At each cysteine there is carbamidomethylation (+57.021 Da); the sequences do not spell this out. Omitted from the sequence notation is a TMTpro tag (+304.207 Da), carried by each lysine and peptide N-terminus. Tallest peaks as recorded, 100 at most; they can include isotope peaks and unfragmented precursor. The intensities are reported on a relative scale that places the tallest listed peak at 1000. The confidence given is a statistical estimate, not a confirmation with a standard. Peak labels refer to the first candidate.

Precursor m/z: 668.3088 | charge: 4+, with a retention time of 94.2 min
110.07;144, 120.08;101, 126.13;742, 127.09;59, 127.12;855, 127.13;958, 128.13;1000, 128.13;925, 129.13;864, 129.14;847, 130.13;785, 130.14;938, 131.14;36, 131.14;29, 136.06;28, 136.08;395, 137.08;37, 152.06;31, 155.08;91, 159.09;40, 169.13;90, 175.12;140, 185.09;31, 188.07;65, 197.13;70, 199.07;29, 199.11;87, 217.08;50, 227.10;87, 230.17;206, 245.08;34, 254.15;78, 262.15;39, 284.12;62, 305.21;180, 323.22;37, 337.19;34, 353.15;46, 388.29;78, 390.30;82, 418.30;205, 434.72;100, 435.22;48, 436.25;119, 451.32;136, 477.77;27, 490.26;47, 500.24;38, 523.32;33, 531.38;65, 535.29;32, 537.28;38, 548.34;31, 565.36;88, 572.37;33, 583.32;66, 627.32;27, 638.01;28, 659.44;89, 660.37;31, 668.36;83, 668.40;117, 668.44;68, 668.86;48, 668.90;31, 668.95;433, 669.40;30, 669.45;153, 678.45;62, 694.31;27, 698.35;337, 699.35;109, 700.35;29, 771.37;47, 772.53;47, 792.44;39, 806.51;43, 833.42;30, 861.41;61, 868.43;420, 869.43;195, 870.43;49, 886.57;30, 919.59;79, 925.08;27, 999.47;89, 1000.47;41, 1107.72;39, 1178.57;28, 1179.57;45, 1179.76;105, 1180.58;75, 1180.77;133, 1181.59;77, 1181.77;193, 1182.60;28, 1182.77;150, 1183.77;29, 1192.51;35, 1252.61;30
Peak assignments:
ion	m/z
y1	175.12
y4	490.26
y5	627.32
y7	771.37
y8	868.43
y8++	434.72
y9	999.47
y9++	500.24
y12	1252.61
b1	436.25
b2	583.32
b3	698.35
b4	861.41
b7	1192.51
y11-NH3	1178.57
a4	833.42
internal GPV	254.15
internal PEG	284.12
imm(H)	110.07
imm(F)	120.08
imm(Y)	136.08
cleaved tag	305.21
reporter	126.13
reporter	127.12
reporter	127.13
reporter	128.13
reporter	128.13
reporter	129.13
reporter	129.14
reporter	130.13
reporter	130.14
reporter	131.14
reporter	131.14
imm(Y) M+1	137.08
y8++ M+1	435.22
b3 M+1	699.35
b3 M+2	700.35
y8 M+1	869.43
y8 M+2	870.43
y9 M+1	1000.47
Proposed sequence: MFDYTDDPEGPVMPGSHSVER (prob. 99%)
Modified residues: only the fixed ones
Mass error: -0.1 ppm
Protein: Nuclear cap-binding protein subunit 1 (NCBP1, Q09161)
Protein positions: 291-311
Organism: Homo sapiens
Precursor neutral mass: 2669.206 Da
Order not shown by the fragments: T5-D7, P8-E9, G10-V12, G15-S16, S18-E20

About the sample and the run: The sample was sourced from Homo sapiens. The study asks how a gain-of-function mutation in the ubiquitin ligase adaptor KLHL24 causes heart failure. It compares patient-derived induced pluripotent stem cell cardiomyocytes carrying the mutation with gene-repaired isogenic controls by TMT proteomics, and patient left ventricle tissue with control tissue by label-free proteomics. Digested with trypsin. Instrument used: Orbitrap Exploris 480. Fragmentation used: HCD.